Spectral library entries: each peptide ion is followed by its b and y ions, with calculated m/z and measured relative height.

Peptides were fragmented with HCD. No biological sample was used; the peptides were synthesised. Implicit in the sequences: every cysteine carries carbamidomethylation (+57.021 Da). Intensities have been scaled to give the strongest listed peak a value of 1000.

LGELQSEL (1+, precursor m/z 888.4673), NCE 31
171.113;170 = b2
300.155;1000 = b3
348.177;30 = y3
413.239;280 = b4
476.235;100 = y4
541.298;130 = b5
589.319;30 = y5
628.330;40 = b6
757.373;40 = b7

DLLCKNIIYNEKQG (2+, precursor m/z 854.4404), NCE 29
204.098;467 = y2
229.118;1000 = b2
332.193;800 = y3
342.202;600 = b3
461.235;333 = y4
502.233;267 = b4
575.278;533 = y5
630.328;200 = b5
683.843;400 = y11++
688.848;67 = b11++
738.342;867 = y6
740.385;467 = y12++
744.371;533 = b6
752.895;67 = b12++
796.927;267 = y13++
816.924;800 = b13++
851.426;467 = y7
857.455;733 = b7
964.510;133 = y8
970.539;667 = b8
1078.553;333 = y9
1133.602;333 = b9
1206.648;267 = y10
1247.645;133 = b10
1366.678;200 = y11
1376.688;133 = b11

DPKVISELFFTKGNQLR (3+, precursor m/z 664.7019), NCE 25
440.250;154 = b4
482.272;154 = y8++
587.326;308 = y5
612.348;154 = y10++
720.386;231 = y12++
776.928;769 = y13++
816.469;77 = y7
826.462;1000 = y14++
890.509;154 = y15++

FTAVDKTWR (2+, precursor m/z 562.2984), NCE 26
175.119;80 = y1
249.123;370 = b2
295.674;10 = y4++
320.160;160 = b3
353.188;40 = y5++
361.198;70 = y2
402.722;130 = y6++
419.229;80 = b4
438.240;1000 = y7++
462.246;210 = y3
488.764;820 = y8++
534.256;100 = b5
590.341;370 = y4
662.351;20 = b6
705.368;770 = y5
763.398;30 = b7
804.436;490 = y6
875.473;910 = y7
949.478;10 = b8
976.521;130 = y8

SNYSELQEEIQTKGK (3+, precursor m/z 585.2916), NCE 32
147.113;60 = y1
202.082;1000 = b2
204.134;290 = y2
332.229;160 = y3
365.146;70 = b3
433.277;310 = y4
530.785;170 = y9++
561.336;350 = y5
581.220;30 = b5
587.327;410 = y10++
651.849;360 = y11++
674.420;290 = y6
694.304;30 = b6
695.365;800 = y12++
776.896;640 = y13++
803.462;330 = y7
833.918;30 = y14++
932.505;680 = y8
1060.563;340 = y9
1173.647;140 = y10

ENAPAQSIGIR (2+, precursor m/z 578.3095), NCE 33
175.119;140 = y1
244.093;280 = b2
315.130;50 = b3
345.224;140 = y3
421.248;380 = y8++
456.767;60 = y9++
458.309;70 = y4
545.341;230 = y5
673.399;250 = y6
744.436;320 = y7
841.489;1000 = y8
912.526;140 = y9

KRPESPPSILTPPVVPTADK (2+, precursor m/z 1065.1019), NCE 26
285.203;80 = b2
434.225;50 = y4
511.299;100 = b4
531.277;1000 = y5
598.331;70 = b5
630.346;160 = y6
750.433;60 = b14++
799.967;180 = b15++
923.520;590 = y9
934.536;130 = b18++
992.049;450 = b19++
992.552;680 = b9
1001.054;150 = y19++
1024.567;110 = y10
1105.636;90 = b10
1206.684;350 = b11
1499.858;120 = b14
1598.927;550 = b15
1845.000;60 = y18

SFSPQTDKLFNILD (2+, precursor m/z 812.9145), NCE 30
235.108;1000 = b2
247.129;800 = y2
322.140;480 = b3
502.756;60 = b9++
547.251;80 = b5
576.290;60 = b10++
621.324;70 = y5
633.312;260 = b11++
652.348;470 = y11++
689.854;210 = b12++
862.503;100 = y7
891.421;80 = b8
977.530;120 = y8
1004.505;270 = b9
1078.578;180 = y9
1151.573;230 = b10
1206.636;90 = y10
1265.616;590 = b11
1303.689;290 = y11
1378.700;230 = b12
1390.721;80 = y12

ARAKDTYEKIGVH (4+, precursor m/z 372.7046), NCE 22
156.077;1000 = y1
213.129;539 = y4++
228.146;77 = b2
255.145;77 = y2
271.656;539 = b5++
299.183;77 = b3
312.167;1000 = y3
322.180;154 = b6++
392.884;231 = b10+++
403.711;77 = b7++
423.229;308 = y7++
425.251;539 = y4
427.278;231 = b4
444.914;154 = b12+++
468.233;308 = b8++
473.753;385 = y8++
531.267;308 = y9++
532.280;692 = b9++
542.305;154 = b5
553.346;154 = y5
617.333;77 = b11++
682.388;154 = y6
806.416;77 = b7
935.458;154 = b8